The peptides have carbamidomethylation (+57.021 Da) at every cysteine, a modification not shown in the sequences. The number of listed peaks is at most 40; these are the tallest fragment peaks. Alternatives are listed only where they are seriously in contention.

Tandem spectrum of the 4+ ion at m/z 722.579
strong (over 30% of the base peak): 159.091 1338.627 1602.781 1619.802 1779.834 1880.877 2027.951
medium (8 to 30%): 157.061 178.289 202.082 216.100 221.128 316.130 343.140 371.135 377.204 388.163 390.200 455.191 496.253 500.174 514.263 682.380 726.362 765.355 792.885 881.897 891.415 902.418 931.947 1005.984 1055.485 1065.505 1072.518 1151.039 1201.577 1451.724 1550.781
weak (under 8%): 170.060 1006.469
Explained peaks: 377.204 = y3 | 514.263 = y4 | 765.355 = y6 | 902.418 = y7 | 1072.518 = y9 | 1201.577 = y10 | 1338.627 = y11 | 1451.724 = y12 | 726.362 = y12++ | 1550.781 = y13 | 1619.802 = y14 | 1779.834 = y15 | 1880.877 = y16 | 2027.951 = y17 | 202.082 = b2 | 388.163 = b3 | 496.253 = y4-H2O | 1055.485 = y9-NH3 | 1602.781 = y14-NH3 | 881.897 = y15-NH3++ | 931.947 = y16-H2O++ | 371.135 = b3-NH3 | 500.174 = b4-NH3 | 316.130 = WE internal | 159.091 = immonium W
Possible identities:
#1 SNWEAGNTFTCS[Dehydrated]VLHEGLHNHHTEK: very weak
#2 SNWEAGNTFT[Dehydrated]CSVLHEGLHNHHTEK: very weak
#3 SNWEAGNT[Dehydrated]FTCSVLHEGLHNHHTEK: very weak
#4 SNWE[Dehydrated]AGNTFTCSVLHEGLHNHHTEK: very weak
The doubt is over which residue is modified.

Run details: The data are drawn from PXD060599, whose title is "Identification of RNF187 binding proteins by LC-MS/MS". The sample material stems from Homo sapiens. Anti-Flag immunoprecipitation from transfected SSC lysates; SDS-PAGE, in-gel DTT/IAA reduction-alkylation, trypsin digestion, StageTip desalting; nano-LC (Easy-nLC 1200, C18 75 µm x 160 mm) on Orbitrap Fusion Lumos, DDA, HCD, label-free. Conditions of this sample: strain: human spermatogonial stem cell line; material: cell lysate immunoprecipitate; treatment: Flag-RNF187 bait (anti-Flag IP); genotype: overexpression of Flag-RNF187; medium: DMEM/F-12 with 10% FBS; extract: anti-Flag immunoprecipitation, in-gel tryptic digest. Digestion protease: trypsin. The data come from Orbitrap Fusion Lumos. Where isotope peaks gave a fragment's charge, it was converted to its singly charged m/z.